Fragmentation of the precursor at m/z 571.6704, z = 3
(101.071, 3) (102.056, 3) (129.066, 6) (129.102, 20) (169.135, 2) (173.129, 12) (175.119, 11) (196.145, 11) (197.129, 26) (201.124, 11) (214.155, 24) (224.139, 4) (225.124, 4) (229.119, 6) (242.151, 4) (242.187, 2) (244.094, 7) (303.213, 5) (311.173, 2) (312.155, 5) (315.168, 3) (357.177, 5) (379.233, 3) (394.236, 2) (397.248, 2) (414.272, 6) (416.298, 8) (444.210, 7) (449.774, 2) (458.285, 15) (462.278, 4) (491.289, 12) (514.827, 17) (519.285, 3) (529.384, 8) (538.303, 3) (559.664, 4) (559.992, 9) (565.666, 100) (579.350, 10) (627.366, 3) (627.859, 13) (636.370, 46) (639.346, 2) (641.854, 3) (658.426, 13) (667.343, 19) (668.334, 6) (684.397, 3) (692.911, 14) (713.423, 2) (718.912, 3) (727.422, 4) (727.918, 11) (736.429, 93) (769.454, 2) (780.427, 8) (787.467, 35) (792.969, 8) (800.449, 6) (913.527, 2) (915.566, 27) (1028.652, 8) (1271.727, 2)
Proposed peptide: QISLNEIKEELLKR - 0.99
Molecular formula: C75H133N21O24 | Calculated mass: 1711.9832 Da | Intensity explained: 85% | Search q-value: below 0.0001 | Organism: Methanococcus maripaludis | Observed mass: 1711.989 Da | Order not shown by the fragments: none
Marked peaks:
* 565.666 = parent-H2O+++
* 736.429 = y12++
* 636.370 = y10++
* 787.467 = y6
* 915.566 = y7
* 214.155 = a2
* 667.343 = b6-H2O
* 514.827 = y8++
* 458.285 = y7++
* 692.911 = y11++
* 627.859 = y10-NH3++
* 658.426 = y5
* 491.289 = y12+++
* 173.129 = int IS-CO
* 201.124 = int IS
* 727.918 = y12-NH3++
* 175.119 = y1
* 579.350 = y9++
* 792.969 = y13++
* 529.384 = y4
* 416.298 = y3
* 780.427 = b7-H2O
* 1028.652 = y8
* 244.094 = int NE
* 444.210 = int SLNE
* 668.334 = b6-NH3
* 357.177 = int LNE
* 312.155 = b3-NH3
* 303.213 = y2
* 727.422 = y12-H2O++
* 242.151 = b2
* 224.139 = b2-H2O
* 225.124 = b2-NH3
* 462.278 = y11+++
* 538.303 = b5-H2O
* 101.071 = a1
* 519.285 = b9-H2O++
* 684.397 = y11-NH3++
* 315.168 = int SLN
* 627.366 = y10-H2O++
* 102.056 = imm E
* 394.236 = y6++
* 242.187 = int IK
* 449.774 = y7-NH3++
* 769.454 = y6-H2O
* 1271.727 = y10
* 311.173 = b3-H2O

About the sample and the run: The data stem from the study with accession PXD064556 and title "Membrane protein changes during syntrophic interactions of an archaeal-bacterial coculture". The study's record names Nitratidesulfovibrio vulgaris str. Hildenborough and Methanococcus maripaludis S2. Sample details: treatment: monoculture; material: whole cells; medium: CCMA medium, anaerobic, 37 °C; time: stationary phase. The proteins underwent trypsin digestion. Fragmentation by HCD; spectra measured on Orbitrap Exploris 480.